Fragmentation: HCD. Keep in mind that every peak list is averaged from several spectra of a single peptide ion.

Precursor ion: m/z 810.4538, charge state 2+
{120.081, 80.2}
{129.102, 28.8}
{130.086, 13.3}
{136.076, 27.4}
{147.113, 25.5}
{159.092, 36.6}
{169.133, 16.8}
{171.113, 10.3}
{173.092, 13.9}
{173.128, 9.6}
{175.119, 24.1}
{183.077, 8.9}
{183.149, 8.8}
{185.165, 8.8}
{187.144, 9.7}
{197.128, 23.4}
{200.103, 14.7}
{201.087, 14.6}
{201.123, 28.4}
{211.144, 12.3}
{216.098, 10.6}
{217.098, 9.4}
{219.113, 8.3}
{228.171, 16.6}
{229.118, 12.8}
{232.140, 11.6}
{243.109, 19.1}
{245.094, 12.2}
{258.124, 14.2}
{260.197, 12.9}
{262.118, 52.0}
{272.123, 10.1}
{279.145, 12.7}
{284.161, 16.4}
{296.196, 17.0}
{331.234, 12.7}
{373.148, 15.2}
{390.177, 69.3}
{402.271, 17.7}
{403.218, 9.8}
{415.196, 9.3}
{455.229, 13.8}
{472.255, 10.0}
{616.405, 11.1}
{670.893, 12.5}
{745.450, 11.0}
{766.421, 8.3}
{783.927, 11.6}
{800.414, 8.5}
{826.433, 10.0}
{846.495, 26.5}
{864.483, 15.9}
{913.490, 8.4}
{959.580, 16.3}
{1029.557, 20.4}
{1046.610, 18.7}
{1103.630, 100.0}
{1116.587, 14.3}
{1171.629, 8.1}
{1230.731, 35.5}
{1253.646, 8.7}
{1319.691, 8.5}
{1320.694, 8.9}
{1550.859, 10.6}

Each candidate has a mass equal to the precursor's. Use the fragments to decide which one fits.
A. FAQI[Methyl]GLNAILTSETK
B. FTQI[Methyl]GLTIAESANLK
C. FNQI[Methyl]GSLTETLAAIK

C fits best. Matched b and y fragment ions: 2 for A, 4 for B and 13 for C.

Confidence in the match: 0.99
Assignments: 147.113 -> y1, 260.197 -> y2, 331.234 -> y3, 402.271 -> y4, 616.405 -> y6, 745.450 -> y7, 846.495 -> y8, 959.580 -> y9, 1046.610 -> y10, 1103.630 -> y11, 1230.731 -> y12, 262.118 -> b2, 390.177 -> b3, 129.102 -> y1-H2O, 130.086 -> y1-NH3, 670.893 -> y13-H2O++, 245.094 -> b2-NH3, 373.148 -> b3-NH3, 173.128 -> internal SL-CO, 201.123 -> internal SL, 243.109 -> internal NQ, 120.081 -> imm F